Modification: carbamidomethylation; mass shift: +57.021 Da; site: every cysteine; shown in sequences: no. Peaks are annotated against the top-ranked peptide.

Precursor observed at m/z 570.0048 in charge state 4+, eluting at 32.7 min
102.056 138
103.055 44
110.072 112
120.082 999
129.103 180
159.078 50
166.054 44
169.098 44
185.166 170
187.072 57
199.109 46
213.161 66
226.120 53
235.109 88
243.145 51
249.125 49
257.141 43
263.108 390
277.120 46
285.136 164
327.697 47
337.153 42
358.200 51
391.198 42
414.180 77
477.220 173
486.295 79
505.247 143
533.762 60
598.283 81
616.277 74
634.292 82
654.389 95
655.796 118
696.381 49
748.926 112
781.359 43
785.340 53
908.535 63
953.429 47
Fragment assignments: 166.054 y1; 263.108 y2; 505.247 y4; 634.292 y5; 781.359 y6; 285.136 b2; 414.180 b3; 785.340 b6; 953.429 b8; 477.220 b8²⁺; 533.762 b9²⁺; 598.283 b10²⁺; 655.796 b11²⁺; 199.109 y2-CH4SO; 616.277 y5-H2O; 257.141 a2; 159.078 internal-DA-CO; 169.098 internal-PA; 187.072 internal-DA; 243.145 internal-NK; 249.125 internal-EF-CO; 277.120 internal-EF; 102.056 immonium E; 110.072 immonium H; 120.082 immonium F
Top candidate: FHEFHSPALEDADFENKPM[Oxidation]
Confidence: 99%
Molecular formula: C102H141N25O33S
Theoretical neutral mass: 2275.9844 Da
Mass error: +2.5 ppm
Matched intensity: 73%
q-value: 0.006
From protein: EH domain-containing protein 4 (EHD4, Q9H223)
Taxon: Homo sapiens
Observed mass: 2275.990 Da

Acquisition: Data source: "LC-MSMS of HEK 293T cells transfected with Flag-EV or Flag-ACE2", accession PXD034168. The sample under study is from Homo sapiens. The sample: strain: HEK293T; material: cell lysate; genotype: Flag empty vector; treatment: bait: none (Flag empty vector control); extract: anti-FLAG M2 immunoprecipitation, whole gel lane. Proteolysis was carried out with trypsin. Which instrument and fragmentation? Q Exactive HF and HCD.